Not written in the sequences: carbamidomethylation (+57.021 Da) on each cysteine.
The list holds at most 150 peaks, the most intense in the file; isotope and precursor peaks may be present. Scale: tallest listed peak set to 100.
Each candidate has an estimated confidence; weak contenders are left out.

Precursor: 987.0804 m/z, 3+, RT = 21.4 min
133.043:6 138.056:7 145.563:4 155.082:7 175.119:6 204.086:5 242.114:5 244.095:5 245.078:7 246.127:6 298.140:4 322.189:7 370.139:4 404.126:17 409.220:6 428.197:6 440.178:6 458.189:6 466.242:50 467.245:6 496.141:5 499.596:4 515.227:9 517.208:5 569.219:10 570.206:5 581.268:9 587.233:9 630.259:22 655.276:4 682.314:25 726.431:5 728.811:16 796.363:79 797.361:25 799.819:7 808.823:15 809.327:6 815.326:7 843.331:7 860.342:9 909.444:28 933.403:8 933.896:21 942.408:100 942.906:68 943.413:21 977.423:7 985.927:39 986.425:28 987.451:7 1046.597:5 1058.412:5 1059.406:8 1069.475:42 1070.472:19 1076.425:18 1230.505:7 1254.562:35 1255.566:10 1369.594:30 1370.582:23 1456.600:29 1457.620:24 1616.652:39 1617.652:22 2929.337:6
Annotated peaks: 175.119 (y1); 322.189 (y2); 409.220 (y3); 466.242 (y4); 581.268 (y5); 682.314 (y6); 796.363 (y7); 909.444 (y8); 1069.475 (y9); 1254.562 (y11); 1369.594 (y12); 1456.600 (y13); 728.811 (y13++); 1616.652 (y14); 808.823 (y14++); 942.408 (y17++); 245.078 (b2); 458.189 (b4); 587.233 (b5); 860.342 (b7); 1076.425 (b9); 1230.505 (b11); 799.819 (y14-H2O++); 933.403 (y17-H2O++); 933.896 (y17-NH3++); 977.423 (y18-NH3++); 440.178 (b4-H2O); 569.219 (b5-H2O); 570.206 (b5-NH3); 843.331 (b7-NH3); 1058.412 (b9-H2O); 1059.406 (b9-NH3); 155.082 (internal-PG); 242.114 (internal-SPG); 244.095 (internal-NE); 404.126 (internal-NEC); 428.197 (internal-PGIC); 515.227 (internal-PGICS); 517.208 (internal-NECL); 630.259 (internal-PGICSN[+0.9840]); 133.043 (immonium C(cam)); 467.245 (y4 M+1); 797.361 (y7 M+1); 809.327 (y14++ M+1); 942.906 (y17++ M+1); 943.413 (y17++ M+2); 1070.472 (y9 M+1); 1255.566 (y11 M+1); 1617.652 (y14 M+1)
Leading candidate: EDVNECLESPGICSN[+0.9840]GQCINTDGSFR
Match confidence: 99%
Also possible: none found
Calculated mass: 2958.2066 Da
Mass error: +4.3 ppm
Intensity explained: 83%
Cleavages seen: 19 of 25
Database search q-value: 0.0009
Source protein: Fibrillin-2 (FBN2, P35556)
Taxon: Homo sapiens
Precursor neutral mass: 2958.219 Da
Order taken from the database: E1-D2, V3-N4, C6-L7, E8-S9, P10-G11, G16-Q17

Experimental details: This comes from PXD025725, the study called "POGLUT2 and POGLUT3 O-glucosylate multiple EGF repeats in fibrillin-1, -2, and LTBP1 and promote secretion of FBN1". The sample originates from Homo sapiens. Sample details: strain: HEK293T; material: recombinant protein purified from conditioned medium; genotype: POGLUT2 and POGLUT3 double knockout; protein: FBN2 C-terminal fragment. The proteins underwent trypsin digestion. Mass spectrometer: Q Exactive. Fragmentation method: HCD.